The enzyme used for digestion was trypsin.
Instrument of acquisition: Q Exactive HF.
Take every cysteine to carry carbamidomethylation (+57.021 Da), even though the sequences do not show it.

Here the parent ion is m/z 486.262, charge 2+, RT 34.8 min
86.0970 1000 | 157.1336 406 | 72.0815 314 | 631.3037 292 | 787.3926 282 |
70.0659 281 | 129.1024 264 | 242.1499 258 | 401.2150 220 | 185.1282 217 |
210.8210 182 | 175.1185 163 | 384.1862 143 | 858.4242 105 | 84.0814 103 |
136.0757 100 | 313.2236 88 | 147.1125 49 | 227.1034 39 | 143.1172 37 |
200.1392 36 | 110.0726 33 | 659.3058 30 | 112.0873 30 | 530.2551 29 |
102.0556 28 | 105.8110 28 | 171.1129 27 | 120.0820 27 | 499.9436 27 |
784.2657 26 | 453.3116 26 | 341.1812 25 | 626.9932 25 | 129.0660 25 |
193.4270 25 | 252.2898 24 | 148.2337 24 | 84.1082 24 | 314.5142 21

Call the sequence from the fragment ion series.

At charge 2+, a precursor m/z of 486.262 gives a neutral mass of 970.509 Da.

We read the y series from the C-terminus, starting from water plus a proton (19.018):
y1 175.1185: +156.1007 = R
y3 401.2150: +226.0965 = a gap that fits E + P (order open)
y4 530.2551: +129.0401 = E
y5 631.3037: +101.0486 = T
y? 787.3926: +156.0889 = a gap that fits R, or G + V (order open)
y? 858.4242: +71.0316 = A
Between the last y ion and the whole peptide (MH+): 113.09 = L/I

Start at 1.007 (a proton) and follow the b series from the N-terminus:
b2 185.1282: +184.1209 = a gap that fits A + L/I (order open)
b3 242.1499: +57.0217 = G

From b 242.1499, y 631.3037 and the neutral mass: 99.07 = V

The steps fix LAGVTE<226.0965>R, where a mass stands for residues that they leave open. Any L could be I.

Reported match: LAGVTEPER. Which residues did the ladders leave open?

226.0965 = PE (calculated 226.095)
Peptide mass: 970.508 Da (calculated).

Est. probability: 99%
What each peak is:
ion	m/z
immonium P	70.07
immonium V	72.08
immonium L/I	86.10
immonium E	102.06
immonium R-NH3	112.09
int. AG	129.07
a2	157.13
y1	175.12
b2	185.13
int. EP	227.10
b3	242.15
y3-NH3	384.19
y3	401.22
y4	530.26
y5	631.30
y7	787.39
y8	858.42